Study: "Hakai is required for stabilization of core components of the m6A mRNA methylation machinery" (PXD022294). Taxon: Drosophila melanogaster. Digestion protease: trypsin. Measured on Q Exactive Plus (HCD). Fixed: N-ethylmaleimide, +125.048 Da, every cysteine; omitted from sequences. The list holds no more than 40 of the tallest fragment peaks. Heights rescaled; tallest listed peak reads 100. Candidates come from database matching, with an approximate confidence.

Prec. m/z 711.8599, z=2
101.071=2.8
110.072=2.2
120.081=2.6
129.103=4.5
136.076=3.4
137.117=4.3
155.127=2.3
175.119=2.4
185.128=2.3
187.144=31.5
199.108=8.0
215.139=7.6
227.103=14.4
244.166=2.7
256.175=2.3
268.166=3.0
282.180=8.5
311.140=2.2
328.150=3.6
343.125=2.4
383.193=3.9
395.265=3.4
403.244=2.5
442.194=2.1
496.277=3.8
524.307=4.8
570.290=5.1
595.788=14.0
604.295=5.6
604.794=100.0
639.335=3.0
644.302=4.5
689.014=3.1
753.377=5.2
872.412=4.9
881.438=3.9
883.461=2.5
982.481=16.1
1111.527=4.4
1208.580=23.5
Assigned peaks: 604.794 = y10++ | 187.144 = a2 | 1208.580 = y10 | 982.481 = y8 | 227.103 = int. PE | 595.788 = y10-H2O++ | 282.180 = y2 | 199.108 = int. PE-CO | 215.139 = b2 | 753.377 = y6 | 524.307 = y4 | 1111.527 = y9 | 881.438 = y7 | 328.150 = int. PET | 395.265 = y3 | 639.335 = y5 | 101.071 = Q immonium | 185.128 = y1
Best candidate: TIPETQNDELPR[Label:13C(6)15N(4)], 0.99
Modifications: a heavy SILAC label on R12
Chemical formula: C53[13C]6H97N13[15N]4O23
Precursor mass error: +1.9 ppm
Source protein: Large subunit GTPase 1 homolog (Ns3, Q9W590)
Residues: 293-304
Precursor neutral mass: 1421.705 Da
Order taken from the database: T1-I2